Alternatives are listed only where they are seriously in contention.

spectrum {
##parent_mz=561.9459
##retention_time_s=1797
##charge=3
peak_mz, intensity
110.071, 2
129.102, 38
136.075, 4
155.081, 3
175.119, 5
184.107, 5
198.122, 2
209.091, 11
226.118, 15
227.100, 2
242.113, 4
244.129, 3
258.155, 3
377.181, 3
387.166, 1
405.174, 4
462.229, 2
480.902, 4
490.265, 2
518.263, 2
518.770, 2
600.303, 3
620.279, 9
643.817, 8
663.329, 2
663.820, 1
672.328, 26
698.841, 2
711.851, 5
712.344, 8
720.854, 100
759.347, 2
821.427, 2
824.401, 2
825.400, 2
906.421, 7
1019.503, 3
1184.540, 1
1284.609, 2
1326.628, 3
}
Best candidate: DKPGSYIFRPSC[Carbamidomethyl]TR
Confidence in the match: 99%
Modified residues: carbamidomethylation on C12
Chemical formula: C73H114N22O22S
Mass error: -2.4 ppm
Bond coverage: 8 of 13
Observed mass: 1682.816 Da
Order not fixed by the main ion series: D1-K2, F8-R9, P10-T13
Peak labels: {"y12++": 720.854, "y11++": 672.328, "b2-H2O": 226.118, "y5": 620.279, "y12-NH3++": 712.344, "y10++": 643.817, "y7-NH3": 906.421, "y1": 175.119, "y12-H2O++": 711.851, "y12+++": 480.902, "internal PGSY": 405.174, "immonium Y": 136.075, "internal PGS": 242.113, "y9++": 600.303, "internal PG": 155.081, "y8-NH3": 1019.503, "b2": 244.129, "y2-H2O": 258.155, "y11-NH3": 1326.628, "y8++": 518.770, "b2-NH3": 227.100, "y11-H2O++": 663.329, "internal PGSYI": 518.263, "y7++": 462.229, "y11-NH3++": 663.820}

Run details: Experimental condition: run type: standard. The fragments were produced by HCD. These are synthetic peptides, not a digest.